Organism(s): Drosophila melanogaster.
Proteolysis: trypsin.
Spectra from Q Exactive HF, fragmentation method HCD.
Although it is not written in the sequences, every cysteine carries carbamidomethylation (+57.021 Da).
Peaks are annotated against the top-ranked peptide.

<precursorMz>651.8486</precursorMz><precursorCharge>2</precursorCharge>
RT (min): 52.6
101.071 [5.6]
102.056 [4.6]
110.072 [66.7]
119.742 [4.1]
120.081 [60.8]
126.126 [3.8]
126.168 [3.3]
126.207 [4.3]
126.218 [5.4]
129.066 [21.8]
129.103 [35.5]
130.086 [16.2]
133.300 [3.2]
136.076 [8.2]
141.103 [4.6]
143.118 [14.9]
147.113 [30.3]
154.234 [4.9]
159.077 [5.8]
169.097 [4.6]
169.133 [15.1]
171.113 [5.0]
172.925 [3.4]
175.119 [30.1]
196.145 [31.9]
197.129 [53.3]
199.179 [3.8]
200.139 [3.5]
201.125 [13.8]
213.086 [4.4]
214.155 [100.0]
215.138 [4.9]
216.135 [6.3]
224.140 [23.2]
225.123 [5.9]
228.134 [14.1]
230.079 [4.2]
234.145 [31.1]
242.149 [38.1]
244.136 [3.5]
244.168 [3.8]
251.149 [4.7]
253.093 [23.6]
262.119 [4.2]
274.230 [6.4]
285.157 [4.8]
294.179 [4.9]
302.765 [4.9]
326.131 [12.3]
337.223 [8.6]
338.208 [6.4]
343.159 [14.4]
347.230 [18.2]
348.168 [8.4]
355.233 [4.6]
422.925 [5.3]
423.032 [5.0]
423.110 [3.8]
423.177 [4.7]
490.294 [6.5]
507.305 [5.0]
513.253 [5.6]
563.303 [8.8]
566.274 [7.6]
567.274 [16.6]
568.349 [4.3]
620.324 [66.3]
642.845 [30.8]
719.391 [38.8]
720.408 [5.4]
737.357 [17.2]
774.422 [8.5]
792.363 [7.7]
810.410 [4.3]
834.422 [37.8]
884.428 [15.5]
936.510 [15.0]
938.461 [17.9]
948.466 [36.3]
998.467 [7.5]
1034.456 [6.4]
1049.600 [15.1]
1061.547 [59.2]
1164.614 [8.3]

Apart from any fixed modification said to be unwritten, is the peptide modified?
The answer is no.

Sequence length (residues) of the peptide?
The peptide has 12 residues.

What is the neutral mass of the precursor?
Taking the proton mass 1.00728 off the m/z and then multiplying by 2 gives 1301.683 Da.

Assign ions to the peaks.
{"147.11": "y1", "234.15": "y2", "347.23": "y3", "563.30": "y5", "620.32": "y6", "719.39": "y7", "834.42": "y8", "948.47": "y9", "1061.55": "y10", "242.15": "b2", "355.23": "b3", "129.10": "y1-H2O", "130.09": "y1-NH3", "216.14": "y2-H2O", "224.14": "b2-H2O", "225.12": "b2-NH3", "337.22": "b3-H2O", "338.21": "b3-NH3", "567.27": "b5-NH3", "938.46": "b9-H2O", "101.07": "a1", "214.16": "a2", "642.85": "parent-H2O++", "200.14": "LN-CO internal", "201.13": "LS internal", "228.13": "LN internal", "230.08": "ND internal", "343.16": "LND internal", "102.06": "immonium E"}

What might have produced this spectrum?
QILNDVGSELSK 99%